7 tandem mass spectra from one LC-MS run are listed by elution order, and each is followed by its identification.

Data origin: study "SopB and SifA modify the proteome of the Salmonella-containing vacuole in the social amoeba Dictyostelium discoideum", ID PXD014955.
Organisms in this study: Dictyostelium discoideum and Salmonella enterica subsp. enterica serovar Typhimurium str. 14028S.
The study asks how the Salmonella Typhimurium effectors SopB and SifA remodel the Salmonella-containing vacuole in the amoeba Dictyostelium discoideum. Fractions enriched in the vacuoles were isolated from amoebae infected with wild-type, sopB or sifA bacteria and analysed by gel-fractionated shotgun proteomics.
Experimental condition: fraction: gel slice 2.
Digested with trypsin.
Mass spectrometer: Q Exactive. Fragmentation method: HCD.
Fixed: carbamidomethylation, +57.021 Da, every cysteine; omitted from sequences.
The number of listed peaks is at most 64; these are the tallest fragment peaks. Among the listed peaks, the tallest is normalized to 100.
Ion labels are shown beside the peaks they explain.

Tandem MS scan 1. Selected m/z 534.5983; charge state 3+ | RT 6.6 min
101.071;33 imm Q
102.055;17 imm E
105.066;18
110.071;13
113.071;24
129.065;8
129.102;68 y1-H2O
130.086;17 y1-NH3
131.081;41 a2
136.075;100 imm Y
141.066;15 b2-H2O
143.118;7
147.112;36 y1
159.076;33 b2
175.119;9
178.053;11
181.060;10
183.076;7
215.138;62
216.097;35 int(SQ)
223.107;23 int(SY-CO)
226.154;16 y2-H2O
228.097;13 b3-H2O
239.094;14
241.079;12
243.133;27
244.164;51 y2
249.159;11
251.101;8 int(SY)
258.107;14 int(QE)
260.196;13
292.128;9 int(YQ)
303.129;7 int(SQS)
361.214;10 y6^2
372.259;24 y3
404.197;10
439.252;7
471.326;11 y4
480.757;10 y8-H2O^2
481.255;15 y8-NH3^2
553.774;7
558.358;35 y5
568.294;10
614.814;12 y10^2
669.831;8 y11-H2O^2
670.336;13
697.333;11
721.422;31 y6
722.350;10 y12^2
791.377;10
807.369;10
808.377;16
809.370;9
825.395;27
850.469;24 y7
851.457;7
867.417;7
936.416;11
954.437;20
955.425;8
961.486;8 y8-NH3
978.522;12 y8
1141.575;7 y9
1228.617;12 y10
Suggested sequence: GTSQSYQEYSVKPK
Posterior probability: 99%
Intensity explained: 64%
Cleavages seen: 11 of 13
From protein: Actin-binding protein F (abpF, Q54ET6)

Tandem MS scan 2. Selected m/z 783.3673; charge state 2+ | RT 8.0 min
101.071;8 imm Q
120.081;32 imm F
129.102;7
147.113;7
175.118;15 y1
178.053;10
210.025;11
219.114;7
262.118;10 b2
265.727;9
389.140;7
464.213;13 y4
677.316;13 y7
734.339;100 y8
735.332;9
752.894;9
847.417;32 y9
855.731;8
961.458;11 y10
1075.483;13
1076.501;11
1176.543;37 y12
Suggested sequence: FNQTNNLGGGVSSDR
Posterior probability: 99%
Intensity explained: 72%
Cleavages seen: 8 of 14
From protein: SAC domain-containing protein (DDB_G0279397, Q54X05)

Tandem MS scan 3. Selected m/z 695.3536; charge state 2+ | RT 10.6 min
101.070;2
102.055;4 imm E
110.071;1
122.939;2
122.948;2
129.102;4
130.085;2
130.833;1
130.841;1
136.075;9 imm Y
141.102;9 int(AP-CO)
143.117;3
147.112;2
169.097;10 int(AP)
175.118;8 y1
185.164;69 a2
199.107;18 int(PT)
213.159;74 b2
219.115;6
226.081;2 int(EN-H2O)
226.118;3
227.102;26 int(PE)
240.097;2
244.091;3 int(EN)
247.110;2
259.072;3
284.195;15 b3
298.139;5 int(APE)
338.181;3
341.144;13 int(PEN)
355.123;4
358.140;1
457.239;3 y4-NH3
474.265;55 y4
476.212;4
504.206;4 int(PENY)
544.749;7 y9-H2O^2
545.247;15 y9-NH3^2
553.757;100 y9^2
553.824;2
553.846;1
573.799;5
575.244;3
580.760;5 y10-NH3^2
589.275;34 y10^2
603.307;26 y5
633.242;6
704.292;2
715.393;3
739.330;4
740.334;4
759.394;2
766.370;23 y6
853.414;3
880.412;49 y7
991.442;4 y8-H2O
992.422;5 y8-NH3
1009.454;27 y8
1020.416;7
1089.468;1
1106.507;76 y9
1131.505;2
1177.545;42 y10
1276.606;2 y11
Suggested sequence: IVAPENYEPTTR
Posterior probability: 99%
Intensity explained: 89%
Cleavages seen: 9 of 11
From protein: Calcium-transporting ATPase (DDB_G0284605, Q54PE8)

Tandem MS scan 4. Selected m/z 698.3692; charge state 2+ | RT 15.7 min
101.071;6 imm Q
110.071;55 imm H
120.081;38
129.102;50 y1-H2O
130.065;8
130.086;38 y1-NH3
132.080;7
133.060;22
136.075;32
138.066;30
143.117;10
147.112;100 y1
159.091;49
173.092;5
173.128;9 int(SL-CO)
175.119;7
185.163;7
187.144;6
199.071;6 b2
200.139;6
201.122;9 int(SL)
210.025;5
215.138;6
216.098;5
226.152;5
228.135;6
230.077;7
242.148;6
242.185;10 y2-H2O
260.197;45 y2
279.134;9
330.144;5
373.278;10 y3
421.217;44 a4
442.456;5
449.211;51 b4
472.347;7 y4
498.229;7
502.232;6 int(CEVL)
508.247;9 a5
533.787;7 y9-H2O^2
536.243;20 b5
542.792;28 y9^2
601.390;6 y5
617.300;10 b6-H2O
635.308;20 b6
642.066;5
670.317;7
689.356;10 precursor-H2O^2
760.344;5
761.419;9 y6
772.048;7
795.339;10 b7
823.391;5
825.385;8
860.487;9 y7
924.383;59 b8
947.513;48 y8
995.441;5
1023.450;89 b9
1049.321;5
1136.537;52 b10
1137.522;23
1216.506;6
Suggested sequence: (pyro)-QSLHSVCEVLIK
Posterior probability: 99%
Intensity explained: 69%
Cleavages seen: 10 of 11
From protein: Uncharacterized protein (DDB_G0267496, Q55GV6)

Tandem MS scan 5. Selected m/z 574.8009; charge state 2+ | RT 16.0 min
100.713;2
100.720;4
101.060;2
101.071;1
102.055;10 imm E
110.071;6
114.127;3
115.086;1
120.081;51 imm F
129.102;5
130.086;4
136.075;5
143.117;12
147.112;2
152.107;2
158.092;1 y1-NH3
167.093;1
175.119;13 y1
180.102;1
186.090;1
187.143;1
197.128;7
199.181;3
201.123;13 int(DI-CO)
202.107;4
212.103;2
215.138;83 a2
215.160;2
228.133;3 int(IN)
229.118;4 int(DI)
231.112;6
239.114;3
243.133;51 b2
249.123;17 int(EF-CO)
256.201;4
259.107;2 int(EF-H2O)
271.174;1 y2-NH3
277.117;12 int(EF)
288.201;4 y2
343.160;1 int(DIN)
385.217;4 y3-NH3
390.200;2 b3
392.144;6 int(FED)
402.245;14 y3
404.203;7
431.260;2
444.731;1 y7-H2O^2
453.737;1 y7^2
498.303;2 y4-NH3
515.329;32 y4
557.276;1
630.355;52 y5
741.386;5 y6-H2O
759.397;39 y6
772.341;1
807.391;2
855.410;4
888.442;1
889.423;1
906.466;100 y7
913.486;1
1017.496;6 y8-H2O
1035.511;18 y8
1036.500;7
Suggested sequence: LEFEDINLR
Posterior probability: 99%
Intensity explained: 83%
Cleavages seen: 8 of 8
From protein: Multifunctional protein pyr1-3 (pyr1-3, P20054)

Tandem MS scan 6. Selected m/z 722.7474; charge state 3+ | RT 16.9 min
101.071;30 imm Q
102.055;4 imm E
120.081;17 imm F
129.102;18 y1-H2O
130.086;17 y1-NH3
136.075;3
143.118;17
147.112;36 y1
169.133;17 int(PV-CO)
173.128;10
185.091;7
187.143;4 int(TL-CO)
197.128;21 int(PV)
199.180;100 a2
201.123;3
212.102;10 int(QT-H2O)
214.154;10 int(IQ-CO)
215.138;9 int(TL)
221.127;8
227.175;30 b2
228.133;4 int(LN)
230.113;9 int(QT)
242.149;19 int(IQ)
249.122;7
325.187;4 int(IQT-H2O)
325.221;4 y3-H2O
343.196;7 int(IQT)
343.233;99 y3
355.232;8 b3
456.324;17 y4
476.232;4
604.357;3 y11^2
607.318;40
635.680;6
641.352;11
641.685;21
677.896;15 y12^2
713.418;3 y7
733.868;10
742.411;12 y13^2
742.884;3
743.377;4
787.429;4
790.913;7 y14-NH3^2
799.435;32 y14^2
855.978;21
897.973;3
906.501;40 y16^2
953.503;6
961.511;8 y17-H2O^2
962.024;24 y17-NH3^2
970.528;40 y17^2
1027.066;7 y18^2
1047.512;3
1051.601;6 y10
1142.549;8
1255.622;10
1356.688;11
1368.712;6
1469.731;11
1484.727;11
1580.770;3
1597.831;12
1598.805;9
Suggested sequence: IIQTLNEFRPLQGAEIPVK
Posterior probability: 99%
Intensity explained: 72%
Cleavages seen: 12 of 18
From protein: Uncharacterized protein (DDB_G0273247, Q557C7)

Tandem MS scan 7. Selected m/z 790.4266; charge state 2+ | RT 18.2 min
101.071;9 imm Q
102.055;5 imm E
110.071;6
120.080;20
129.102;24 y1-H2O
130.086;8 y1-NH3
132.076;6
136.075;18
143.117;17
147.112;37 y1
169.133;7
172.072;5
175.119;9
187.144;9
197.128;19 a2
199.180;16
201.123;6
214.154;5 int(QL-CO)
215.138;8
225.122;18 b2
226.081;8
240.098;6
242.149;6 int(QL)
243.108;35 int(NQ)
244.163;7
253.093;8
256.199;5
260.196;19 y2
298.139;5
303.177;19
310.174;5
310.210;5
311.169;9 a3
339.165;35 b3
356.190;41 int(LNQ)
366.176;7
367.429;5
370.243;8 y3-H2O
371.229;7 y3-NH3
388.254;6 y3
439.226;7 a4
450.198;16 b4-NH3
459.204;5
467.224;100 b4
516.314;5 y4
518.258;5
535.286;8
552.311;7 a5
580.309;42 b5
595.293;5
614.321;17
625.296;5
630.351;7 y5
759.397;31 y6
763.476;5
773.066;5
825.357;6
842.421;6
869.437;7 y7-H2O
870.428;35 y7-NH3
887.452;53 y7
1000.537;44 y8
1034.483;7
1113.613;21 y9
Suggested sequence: (pyro)-QLNQLIQENQQLK
Posterior probability: 99%
Intensity explained: 70%
Cleavages seen: 11 of 12
From protein: Myosin-J heavy chain (myoJ, P54697)